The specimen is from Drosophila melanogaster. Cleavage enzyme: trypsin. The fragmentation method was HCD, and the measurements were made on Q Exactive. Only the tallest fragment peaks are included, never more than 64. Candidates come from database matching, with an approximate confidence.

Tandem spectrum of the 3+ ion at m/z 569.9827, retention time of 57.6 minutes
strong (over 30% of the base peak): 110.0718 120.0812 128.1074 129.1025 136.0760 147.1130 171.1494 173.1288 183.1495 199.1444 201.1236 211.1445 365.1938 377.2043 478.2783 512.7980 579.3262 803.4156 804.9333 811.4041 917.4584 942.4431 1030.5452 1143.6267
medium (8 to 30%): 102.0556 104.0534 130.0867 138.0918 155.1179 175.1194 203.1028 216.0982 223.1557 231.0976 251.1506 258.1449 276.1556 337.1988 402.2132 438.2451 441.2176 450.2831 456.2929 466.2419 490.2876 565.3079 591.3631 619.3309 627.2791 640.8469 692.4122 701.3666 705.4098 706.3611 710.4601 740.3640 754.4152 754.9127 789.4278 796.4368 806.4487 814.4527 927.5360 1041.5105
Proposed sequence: VTGGLHLINPSELTEK
Confidence: 99%
Competing matches: none
Modified residues: none
Cleavages seen: 14 of 15
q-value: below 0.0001
Measured neutral mass: 1706.926 Da
Matched peaks:
147.1130	y1+
276.1556	y2+
377.2043	y3+
490.2876	y4+
619.3309	y5+
706.3611	y6+
803.4156	y7+
402.2132	y7++
917.4584	y8+
1030.5452	y9+
1143.6267	y10+
640.8469	y11++
754.4152	y14++
804.9333	y15++
201.1236	b2+
258.1449	b3+
565.3079	b6+
129.1025	y1-H2O+
130.0867	y1-NH3+
173.1288	a2+
216.0982	int. TGG
365.1938	int. GGLH
478.2783	int. HLIN
102.0556	imm E
110.0718	imm H
754.9127	y14++ iso1